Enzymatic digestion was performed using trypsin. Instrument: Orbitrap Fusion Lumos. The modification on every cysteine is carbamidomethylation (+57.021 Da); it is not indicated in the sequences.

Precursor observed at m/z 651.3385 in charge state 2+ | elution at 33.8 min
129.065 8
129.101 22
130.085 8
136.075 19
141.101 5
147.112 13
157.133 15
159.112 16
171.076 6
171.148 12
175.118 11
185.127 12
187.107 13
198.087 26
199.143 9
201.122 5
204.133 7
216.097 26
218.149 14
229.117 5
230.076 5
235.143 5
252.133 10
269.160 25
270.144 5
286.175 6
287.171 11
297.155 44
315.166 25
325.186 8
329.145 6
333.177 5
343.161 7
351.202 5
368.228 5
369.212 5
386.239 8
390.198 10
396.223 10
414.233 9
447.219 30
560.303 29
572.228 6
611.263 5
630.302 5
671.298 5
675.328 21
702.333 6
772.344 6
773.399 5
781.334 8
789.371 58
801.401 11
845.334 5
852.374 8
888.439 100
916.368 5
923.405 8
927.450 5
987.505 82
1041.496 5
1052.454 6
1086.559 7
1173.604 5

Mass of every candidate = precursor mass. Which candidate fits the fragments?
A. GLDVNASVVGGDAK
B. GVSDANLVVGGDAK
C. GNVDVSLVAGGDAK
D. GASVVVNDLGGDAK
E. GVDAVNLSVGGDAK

D (GASVVVNDLGGDAK).

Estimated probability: 99%
Assigned peaks:
888.439 → y9
987.505 → y10
789.371 → y8
297.155 → b4-H2O
447.219 → y5
560.303 → y6
198.087 → b3-H2O
216.097 → b3
315.166 → b4
129.101 → y1-H2O
675.328 → y7
159.112 → int(SV-CO)
218.149 → y2
187.107 → int(SV)
147.112 → y1
171.148 → int(VV-CO)
287.171 → a4
396.223 → b5-H2O
390.198 → y4
199.143 → int(VV)
414.233 → b5
386.239 → a5
130.085 → y1-NH3
129.065 → b2
343.161 → int(NDL)
329.145 → int(VND)
772.344 → y8-NH3
286.175 → int(SVV)
333.177 → y3
229.117 → int(DL)
201.122 → y2-NH3
230.076 → int(ND)
1173.604 → y12